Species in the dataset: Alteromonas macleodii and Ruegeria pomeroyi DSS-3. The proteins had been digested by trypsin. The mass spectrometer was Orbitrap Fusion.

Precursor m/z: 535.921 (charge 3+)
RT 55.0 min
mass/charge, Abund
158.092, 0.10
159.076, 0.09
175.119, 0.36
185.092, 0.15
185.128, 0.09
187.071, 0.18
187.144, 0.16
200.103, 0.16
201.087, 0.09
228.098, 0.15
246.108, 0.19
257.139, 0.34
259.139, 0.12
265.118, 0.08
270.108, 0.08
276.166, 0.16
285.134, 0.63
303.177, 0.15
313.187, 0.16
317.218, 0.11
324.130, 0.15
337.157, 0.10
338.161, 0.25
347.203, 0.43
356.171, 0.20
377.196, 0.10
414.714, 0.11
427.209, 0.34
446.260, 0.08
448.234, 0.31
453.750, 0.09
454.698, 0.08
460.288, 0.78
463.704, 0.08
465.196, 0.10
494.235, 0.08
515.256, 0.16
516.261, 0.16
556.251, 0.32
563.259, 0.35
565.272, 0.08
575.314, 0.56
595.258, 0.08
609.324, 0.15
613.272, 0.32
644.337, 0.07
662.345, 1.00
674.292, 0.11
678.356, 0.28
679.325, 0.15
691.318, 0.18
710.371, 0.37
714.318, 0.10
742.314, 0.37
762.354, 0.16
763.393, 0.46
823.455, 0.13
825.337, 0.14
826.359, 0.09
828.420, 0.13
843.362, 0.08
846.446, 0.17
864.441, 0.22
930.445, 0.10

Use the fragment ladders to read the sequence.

Taking the precursor at m/z 535.921 with its charge of 3+, we get a neutral mass of 1604.741 Da.

y ions in order from the C-terminus, measured from water plus a proton (19.018):
y1 175.119: +156.101 = R
y2 276.166: +101.047 = T
y3 347.203: +71.037 = A
y4 460.288: +113.085 = L/I
y5 575.314: +115.026 = D
y6 662.345: +87.031 = S
y7 763.393: +101.048 = T
y8 864.441: +101.048 = T
Delta (MH+ - last y): 741.31 = a gap that this step does not resolve

The b-ion series, read from the N-terminus, with a start of 1.007 (one proton):
b2 285.134: +284.127 = possibly F + H (order not shown)
b3 356.171: +71.037 = A
b4 427.209: +71.038 = A
b5 556.251: +129.042 = E
b6 613.272: +57.021 = G
b7 742.314: +129.042 = E
b8 843.362: +101.048 = T

These steps get as far as <gap 284.127>AAEGETTSDLATR, leaving the gaps open. L is written for L/I.

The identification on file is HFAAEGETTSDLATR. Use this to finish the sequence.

- HF: calculated 284.127, observed 284.127
Whole peptide: calculated 1604.743 Da, measured 1604.741.

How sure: secure, 99%
Explained peaks: y1-NH3 at 158.09 | internal EG-CO at 159.08 | y1 at 175.12 | internal LA at 185.13 | internal EG at 187.07 | internal AE at 201.09 | a2 at 257.14 | y2-NH3 at 259.14 | y2 at 276.17 | b2 at 285.13 | b3-H2O at 338.16 | y3 at 347.20 | b3 at 356.17 | b4 at 427.21 | y4 at 460.29 | b9-H2O++ at 463.70 | b5 at 556.25 | y5 at 575.31 | b6-H2O at 595.26 | b6 at 613.27 | y6-H2O at 644.34 | y6 at 662.35 | a7 at 714.32 | b7 at 742.31 | y7 at 763.39 | b8 at 843.36 | y8 at 864.44
Further peaks fit a co-eluting peptide: SGTLTYEAVK/2 at m/z 534.78, with b3 at 246.11 | y3 at 317.22 | y4 at 446.26 | y5 at 609.32 | y6 at 710.37 | y7 at 823.46